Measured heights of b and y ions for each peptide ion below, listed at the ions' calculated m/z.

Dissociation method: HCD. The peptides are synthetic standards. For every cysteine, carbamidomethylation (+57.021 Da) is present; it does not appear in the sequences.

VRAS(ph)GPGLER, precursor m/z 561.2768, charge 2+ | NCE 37
175.1190	1000 "y1"
256.1768	210 "b2"
304.1616	90 "y2"
327.2139	60 "b3"
417.2456	40 "y3"
571.3198	210 "y5"
628.3413	480 "y6"
705.3080	80 "b7"
818.3920	40 "b8"
947.4346	40 "b9"

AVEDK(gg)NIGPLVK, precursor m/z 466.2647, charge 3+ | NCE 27
147.1128	150 "y1"
171.1128	310 "b2"
228.6627	40 "y4++"
246.1812	130 "y2"
257.1734	20 "y5++"
300.1554	30 "b3"
313.7154	20 "y6++"
359.2653	30 "y3"
386.1852	20 "b6++"
415.1823	20 "b4"
456.3181	260 "y4"
491.8058	90 "y8++"
513.3395	1000 "y5"
549.3193	70 "y9++"
613.8406	150 "y10++"
626.4236	190 "y6"
657.3203	30 "b5"
663.3748	60 "y11++"
740.4665	140 "y7"
771.3632	110 "b6"
1097.6313	10 "y9"

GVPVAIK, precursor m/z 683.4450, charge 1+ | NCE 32
147.1128	30 "y1"
254.1499	60 "b3"
260.1969	100 "y2"
331.2340	230 "y3"
353.2183	40 "b4"
424.2554	460 "b5"
430.3024	10 "y4"
527.3552	1000 "y5"
537.3395	300 "b6"

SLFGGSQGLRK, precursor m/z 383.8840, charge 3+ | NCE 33
147.1128	120 "y1"
201.1234	280 "b2"
237.1634	10 "y4++"
301.1927	50 "y5++"
303.2139	110 "y2"
344.7086	200 "y6++"
373.2194	290 "y7++"
401.7301	660 "y8++"
416.2980	100 "y3"
473.3195	820 "y4"
475.2643	330 "y9++"
601.3780	340 "y5"
688.4100	210 "y6"
745.4315	450 "y7"
802.4530	1000 "y8"

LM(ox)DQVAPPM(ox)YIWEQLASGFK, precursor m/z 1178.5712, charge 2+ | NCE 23
261.1267	23 "b2"
351.2027	47 "y3"
376.1537	23 "b3"
438.2347	70 "y4"
504.2122	93 "b4"
509.2718	47 "y5"
603.2807	326 "b5"
622.3559	23 "y6"
674.3178	1000 "b6"
750.4145	23 "y7"
771.3705	47 "b7"
841.9160	279 "y14++"
877.4346	23 "y15++"
879.4570	23 "y8"
1048.5115	23 "y18++"
1065.5364	93 "y9"
1291.6061	47 "b11"
1682.8247	372 "y14"
1753.8618	70 "y15"

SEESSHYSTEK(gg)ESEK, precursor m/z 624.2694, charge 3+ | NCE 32
147.1128	100 "y1"
217.0819	590 "b2"
346.1245	50 "b3"
363.1874	160 "y3"
492.2300	130 "y4"
676.3099	160 "y10++"
719.8259	140 "y11++"
734.3679	130 "y5"
763.3419	390 "y12++"
827.8632	1000 "y13++"
863.4105	90 "y6"
892.3845	140 "y14++"
964.4582	110 "y7"
1051.4902	350 "y8"
1214.5536	270 "y9"

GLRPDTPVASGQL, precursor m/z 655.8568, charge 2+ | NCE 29
132.1019	80 "y1"
171.1128	20 "b2"
260.1605	300 "y2"
317.1819	170 "y3"
327.2139	310 "b3"
369.2007	300 "b7++"
404.2140	170 "y4"
418.7349	230 "b8++"
454.2534	390 "b9++"
475.2511	200 "y5"
497.7694	310 "b10++"
526.2802	90 "b11++"
539.2936	290 "b5"
590.3094	90 "b12++"
640.3413	420 "b6"
671.3723	120 "y7"
737.3940	30 "b7"
772.4199	10 "y8"
836.4625	870 "b8"
907.4996	1000 "b9"
984.4996	30 "y10"
994.5316	380 "b10"
1051.5531	350 "b11"
1179.6117	100 "b12"

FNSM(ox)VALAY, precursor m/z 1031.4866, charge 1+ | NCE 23
262.1186	20 "b2"
496.1860	160 "b4"
536.3079	40 "y5"
595.2545	360 "b5"
666.2916	590 "b6"
770.3753	50 "y7"
779.3756	950 "b7"
850.4128	1000 "b8"

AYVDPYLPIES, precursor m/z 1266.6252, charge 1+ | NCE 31
235.1077	190 "b2"
334.1761	60 "b3"
445.2293	1000 "y4"
449.2031	220 "b4"
546.2559	150 "b5"
558.3134	250 "y5"
709.3192	310 "b6"
818.4294	100 "y7"
822.4033	540 "b7"
919.4560	40 "b8"